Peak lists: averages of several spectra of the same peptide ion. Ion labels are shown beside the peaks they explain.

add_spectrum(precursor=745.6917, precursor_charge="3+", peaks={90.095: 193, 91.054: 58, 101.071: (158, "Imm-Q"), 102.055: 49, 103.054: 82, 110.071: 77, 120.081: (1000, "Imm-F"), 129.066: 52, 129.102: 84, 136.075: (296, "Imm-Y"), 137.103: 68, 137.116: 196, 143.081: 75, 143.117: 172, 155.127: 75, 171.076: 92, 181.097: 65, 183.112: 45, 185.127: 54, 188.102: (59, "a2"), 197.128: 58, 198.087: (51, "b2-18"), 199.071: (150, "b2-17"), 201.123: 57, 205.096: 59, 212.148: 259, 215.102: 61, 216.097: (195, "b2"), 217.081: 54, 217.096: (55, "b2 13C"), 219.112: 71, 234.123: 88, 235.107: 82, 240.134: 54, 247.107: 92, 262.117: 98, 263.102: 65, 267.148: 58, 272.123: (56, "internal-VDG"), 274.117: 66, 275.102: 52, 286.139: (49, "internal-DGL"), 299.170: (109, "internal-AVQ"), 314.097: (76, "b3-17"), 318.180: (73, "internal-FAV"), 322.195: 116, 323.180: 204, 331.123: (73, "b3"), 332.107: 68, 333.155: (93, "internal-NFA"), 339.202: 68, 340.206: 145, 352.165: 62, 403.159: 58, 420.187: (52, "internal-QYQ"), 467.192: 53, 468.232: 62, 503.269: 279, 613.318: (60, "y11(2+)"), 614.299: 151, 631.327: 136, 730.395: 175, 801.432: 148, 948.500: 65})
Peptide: NTDFF(+0.98)GLVDGLNFAVQYQGK(+0.98)
Probability: 60%

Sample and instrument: Species sampled: Escherichia coli. MS/MS fragmentation: HCD.